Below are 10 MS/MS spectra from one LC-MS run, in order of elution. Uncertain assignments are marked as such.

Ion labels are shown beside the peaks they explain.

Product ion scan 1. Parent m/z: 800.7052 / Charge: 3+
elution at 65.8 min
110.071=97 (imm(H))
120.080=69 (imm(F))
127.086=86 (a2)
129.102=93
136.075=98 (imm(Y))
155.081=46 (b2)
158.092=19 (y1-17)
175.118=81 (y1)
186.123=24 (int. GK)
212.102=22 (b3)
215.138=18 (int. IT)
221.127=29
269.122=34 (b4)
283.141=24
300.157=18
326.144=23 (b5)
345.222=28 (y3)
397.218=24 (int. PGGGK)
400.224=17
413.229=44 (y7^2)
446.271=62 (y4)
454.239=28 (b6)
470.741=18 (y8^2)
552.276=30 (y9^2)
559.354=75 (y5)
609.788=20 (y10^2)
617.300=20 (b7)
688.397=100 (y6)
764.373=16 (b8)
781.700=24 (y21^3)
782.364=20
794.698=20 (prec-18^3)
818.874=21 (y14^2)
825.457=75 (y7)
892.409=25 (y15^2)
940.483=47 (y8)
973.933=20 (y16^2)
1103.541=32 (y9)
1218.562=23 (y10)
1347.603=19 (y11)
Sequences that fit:
1. GPGGGKYFSTTEDYDHEITGLR 99%
Modifications: none; Peptide ends: one end was not made by the enzyme

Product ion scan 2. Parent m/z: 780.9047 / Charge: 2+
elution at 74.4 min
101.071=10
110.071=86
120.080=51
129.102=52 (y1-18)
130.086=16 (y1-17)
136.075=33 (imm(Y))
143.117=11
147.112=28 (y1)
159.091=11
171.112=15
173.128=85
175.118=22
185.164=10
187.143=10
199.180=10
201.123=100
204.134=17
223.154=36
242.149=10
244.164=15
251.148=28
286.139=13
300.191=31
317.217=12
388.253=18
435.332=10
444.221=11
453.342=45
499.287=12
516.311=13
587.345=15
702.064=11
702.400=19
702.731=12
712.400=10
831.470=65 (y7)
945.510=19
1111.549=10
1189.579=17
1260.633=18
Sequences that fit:
1. VYDTPGPC(pam)PSVKVK 15%
2. KNKDESSVSISHTK at M+1 10%

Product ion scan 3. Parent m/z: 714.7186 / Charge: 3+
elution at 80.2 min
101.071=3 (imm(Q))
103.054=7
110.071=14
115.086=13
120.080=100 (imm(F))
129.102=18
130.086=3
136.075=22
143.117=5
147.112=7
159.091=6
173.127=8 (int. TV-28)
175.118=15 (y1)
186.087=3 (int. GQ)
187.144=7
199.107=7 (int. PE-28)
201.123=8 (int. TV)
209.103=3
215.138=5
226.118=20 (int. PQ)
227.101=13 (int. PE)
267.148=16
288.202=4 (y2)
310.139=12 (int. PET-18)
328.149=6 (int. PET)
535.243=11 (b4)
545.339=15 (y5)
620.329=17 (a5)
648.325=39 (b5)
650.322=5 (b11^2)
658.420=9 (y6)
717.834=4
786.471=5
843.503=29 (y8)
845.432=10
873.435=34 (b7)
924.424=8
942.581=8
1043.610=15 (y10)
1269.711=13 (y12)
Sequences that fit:
1. RFC(pam)GLPQPETVGQLGTVLR 70%

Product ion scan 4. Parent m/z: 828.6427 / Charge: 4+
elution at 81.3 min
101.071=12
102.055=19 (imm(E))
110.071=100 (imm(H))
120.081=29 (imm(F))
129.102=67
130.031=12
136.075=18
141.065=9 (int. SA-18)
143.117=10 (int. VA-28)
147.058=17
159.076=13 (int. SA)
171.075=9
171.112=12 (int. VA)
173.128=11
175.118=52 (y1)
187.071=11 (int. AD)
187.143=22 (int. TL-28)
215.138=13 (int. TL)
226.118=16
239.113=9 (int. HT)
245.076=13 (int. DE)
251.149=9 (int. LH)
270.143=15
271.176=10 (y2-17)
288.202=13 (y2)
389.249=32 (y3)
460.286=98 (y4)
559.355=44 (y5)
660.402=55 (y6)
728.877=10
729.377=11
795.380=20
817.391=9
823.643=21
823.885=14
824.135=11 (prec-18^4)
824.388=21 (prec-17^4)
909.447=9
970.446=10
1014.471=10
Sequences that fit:
1. TCVADESAENCDKSLHTLFGDKLC(pam)TVATLR 30%

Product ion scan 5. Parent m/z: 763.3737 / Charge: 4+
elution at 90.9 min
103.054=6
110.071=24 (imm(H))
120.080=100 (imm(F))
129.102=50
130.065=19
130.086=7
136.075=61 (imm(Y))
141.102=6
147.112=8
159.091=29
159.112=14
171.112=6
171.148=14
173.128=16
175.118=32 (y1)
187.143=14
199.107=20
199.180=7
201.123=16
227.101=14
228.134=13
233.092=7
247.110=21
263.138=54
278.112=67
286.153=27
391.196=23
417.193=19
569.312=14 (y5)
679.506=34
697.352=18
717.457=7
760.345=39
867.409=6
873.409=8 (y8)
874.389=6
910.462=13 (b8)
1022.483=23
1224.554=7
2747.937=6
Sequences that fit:
1. VFLDHNALPDTLKVTYDSFCSNGVTHR at M+1 30%
2. VFLDHNALPDTLKVTYDSFCSN(deam)GVTHR 25%

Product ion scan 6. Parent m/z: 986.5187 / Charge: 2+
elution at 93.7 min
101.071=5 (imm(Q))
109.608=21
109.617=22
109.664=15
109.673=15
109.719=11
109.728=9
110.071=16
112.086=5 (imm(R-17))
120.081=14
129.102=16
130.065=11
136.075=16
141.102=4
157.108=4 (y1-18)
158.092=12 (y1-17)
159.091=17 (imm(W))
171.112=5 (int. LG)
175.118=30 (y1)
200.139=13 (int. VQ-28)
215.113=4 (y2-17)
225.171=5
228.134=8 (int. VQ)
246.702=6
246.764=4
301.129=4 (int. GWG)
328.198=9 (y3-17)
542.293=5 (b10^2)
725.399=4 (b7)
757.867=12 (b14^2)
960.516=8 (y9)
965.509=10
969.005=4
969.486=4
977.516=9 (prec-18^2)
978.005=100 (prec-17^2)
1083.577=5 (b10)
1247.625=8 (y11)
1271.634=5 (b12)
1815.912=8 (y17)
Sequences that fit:
1. RLGNGVQC(pam)LAMGWGLLGR 40%

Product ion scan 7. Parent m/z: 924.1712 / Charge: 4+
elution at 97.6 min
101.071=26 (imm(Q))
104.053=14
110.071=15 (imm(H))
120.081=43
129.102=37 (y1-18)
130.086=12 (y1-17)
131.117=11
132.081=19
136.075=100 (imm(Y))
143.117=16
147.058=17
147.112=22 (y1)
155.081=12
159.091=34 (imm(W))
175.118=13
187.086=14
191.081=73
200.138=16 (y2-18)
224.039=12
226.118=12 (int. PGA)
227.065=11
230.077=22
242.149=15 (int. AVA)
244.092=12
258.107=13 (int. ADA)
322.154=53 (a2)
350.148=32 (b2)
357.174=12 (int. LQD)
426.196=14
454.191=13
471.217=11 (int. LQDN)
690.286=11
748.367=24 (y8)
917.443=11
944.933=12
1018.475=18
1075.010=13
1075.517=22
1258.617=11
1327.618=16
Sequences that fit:
1. YWC(pam)NDGKTPGAVNACHLSCSALLQDNIADAVACAK 25%

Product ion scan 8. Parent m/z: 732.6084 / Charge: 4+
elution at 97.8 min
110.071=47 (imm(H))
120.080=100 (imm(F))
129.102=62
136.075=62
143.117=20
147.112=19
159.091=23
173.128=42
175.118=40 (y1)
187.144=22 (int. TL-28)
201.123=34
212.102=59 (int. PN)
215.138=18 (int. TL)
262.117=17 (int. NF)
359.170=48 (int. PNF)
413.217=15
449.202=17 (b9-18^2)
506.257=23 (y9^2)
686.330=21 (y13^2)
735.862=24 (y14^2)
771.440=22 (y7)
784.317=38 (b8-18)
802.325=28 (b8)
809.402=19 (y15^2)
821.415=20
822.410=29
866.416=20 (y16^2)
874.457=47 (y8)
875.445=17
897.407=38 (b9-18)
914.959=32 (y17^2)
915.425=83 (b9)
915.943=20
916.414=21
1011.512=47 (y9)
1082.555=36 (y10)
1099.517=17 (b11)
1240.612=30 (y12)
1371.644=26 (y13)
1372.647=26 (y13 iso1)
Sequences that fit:
1. GGHFC(pam)GATLIAPNFVMSAAHCVANVNVR 35%

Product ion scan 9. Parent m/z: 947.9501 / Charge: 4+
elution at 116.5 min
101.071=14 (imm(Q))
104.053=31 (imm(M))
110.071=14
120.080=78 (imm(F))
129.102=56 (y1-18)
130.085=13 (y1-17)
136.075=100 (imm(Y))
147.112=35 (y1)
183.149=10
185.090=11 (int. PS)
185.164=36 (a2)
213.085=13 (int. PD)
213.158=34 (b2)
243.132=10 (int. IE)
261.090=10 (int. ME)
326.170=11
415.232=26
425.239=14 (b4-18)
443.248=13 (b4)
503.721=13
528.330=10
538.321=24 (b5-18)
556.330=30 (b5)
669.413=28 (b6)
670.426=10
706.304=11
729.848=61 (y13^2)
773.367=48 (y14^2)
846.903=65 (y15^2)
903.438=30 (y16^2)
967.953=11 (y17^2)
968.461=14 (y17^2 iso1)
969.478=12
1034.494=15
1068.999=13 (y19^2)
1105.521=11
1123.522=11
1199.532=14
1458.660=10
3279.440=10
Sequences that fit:
1. VIETLLMDTPSSYEAAMELFSPDQDMREAGAQLK at M+2 90%
Modifications: none

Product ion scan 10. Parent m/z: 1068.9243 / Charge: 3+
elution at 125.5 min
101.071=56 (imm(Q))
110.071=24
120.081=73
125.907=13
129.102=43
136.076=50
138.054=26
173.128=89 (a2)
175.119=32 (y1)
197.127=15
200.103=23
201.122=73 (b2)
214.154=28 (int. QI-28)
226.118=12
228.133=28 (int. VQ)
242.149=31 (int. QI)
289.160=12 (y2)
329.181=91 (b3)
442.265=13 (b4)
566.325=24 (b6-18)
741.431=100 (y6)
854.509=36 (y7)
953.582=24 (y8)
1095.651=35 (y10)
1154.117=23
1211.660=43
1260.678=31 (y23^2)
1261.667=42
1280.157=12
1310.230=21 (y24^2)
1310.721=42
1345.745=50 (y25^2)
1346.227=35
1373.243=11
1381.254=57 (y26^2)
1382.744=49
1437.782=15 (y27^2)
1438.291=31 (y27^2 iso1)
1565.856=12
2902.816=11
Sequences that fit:
1. TVQIAAVVDVIRELGICPDDAAVIPIKNNR at M+2 90%
Modifications: none

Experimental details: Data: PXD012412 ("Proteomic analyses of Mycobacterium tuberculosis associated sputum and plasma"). Species in the dataset: Mycobacterium tuberculosis and Homo sapiens. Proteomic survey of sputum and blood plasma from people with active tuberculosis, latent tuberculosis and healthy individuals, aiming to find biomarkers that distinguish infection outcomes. Sample details: extract: FASP tryptic digest. Cleaved with trypsin. Spectra were recorded on Q Exactive using HCD fragmentation.